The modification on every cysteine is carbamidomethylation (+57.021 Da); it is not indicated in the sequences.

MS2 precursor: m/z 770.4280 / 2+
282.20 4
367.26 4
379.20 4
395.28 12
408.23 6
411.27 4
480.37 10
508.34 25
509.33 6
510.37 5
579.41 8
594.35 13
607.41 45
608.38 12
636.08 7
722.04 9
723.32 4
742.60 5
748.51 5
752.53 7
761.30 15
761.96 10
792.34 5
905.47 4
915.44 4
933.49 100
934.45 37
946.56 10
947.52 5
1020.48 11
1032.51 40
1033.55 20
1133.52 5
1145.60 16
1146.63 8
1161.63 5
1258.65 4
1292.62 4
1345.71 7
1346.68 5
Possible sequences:
1) PPSLIVPLESQMTK [secure]
PTMs: none; Precursor error: +2.4 ppm; Explained intensity: 82%; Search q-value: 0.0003
Fragment ions: 282.20 -> b3; 367.26 -> a4; 379.20 -> y3; 395.28 -> b4; 480.37 -> a5; 508.34 -> b5; 509.33 -> b5 iso1; 579.41 -> a6; 594.35 -> y5; 607.41 -> b6; 608.38 -> b6 iso1; 722.04 -> y13²⁺; 723.32 -> y6; 761.30 -> prec-H2O²⁺; 915.44 -> y8-H2O; 933.49 -> y8; 934.45 -> y8 iso1; 946.56 -> b9; 947.52 -> b9 iso1; 1032.51 -> y9; 1145.60 -> y10; 1146.63 -> y10 iso1; 1161.63 -> b11; 1258.65 -> y11; 1292.62 -> b12; 1345.71 -> y12; 1346.68 -> y12 iso1

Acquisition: Sample details: run type: standard; material: synthetic tryptic peptide pool. Acquired on Orbitrap Fusion ETD with CID. Fragment m/z values are accurate only to about 0.5. These are synthetic peptides, not a digest.